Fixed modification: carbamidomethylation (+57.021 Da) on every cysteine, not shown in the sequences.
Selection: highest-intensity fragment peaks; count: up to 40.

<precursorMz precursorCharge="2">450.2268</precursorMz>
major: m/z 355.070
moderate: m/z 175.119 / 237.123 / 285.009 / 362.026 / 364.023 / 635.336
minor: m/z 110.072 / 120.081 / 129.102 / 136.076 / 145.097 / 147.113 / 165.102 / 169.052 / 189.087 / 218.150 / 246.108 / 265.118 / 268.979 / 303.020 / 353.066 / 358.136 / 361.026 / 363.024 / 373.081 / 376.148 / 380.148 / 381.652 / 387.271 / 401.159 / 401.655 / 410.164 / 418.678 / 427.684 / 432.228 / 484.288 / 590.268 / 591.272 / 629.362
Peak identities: 147.113 = y1, 635.336 = y6, 265.118 = b2, 129.102 = y1-H2O, 237.123 = a2, 136.076 = imm(Y)
Proposed sequence: TYSSNSIK
Match probability: 90%
Mods: none | Formula: C38H62N10O15 | Error: -0.6 ppm | Matched intensity: 18% | Bond coverage: 2 of 7 | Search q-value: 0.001 | Protein's organism: Phaffia rhodozyma | Precursor neutral mass: 898.439 Da | Stretches of unproven order: T1-Y2, S3-I7

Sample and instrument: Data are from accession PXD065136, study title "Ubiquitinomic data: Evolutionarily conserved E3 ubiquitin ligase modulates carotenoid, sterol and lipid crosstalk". Taxonomy: Phaffia rhodozyma. Experimental condition: strain: CBS 6938; genotype: wild type; material: cells; time: 12 h culture; extract: K-ε-GG ubiquitin remnant peptide enrichment. Digestion enzyme: trypsin. The instrument in this experiment was Q Exactive HF-X; ions were fragmented by HCD.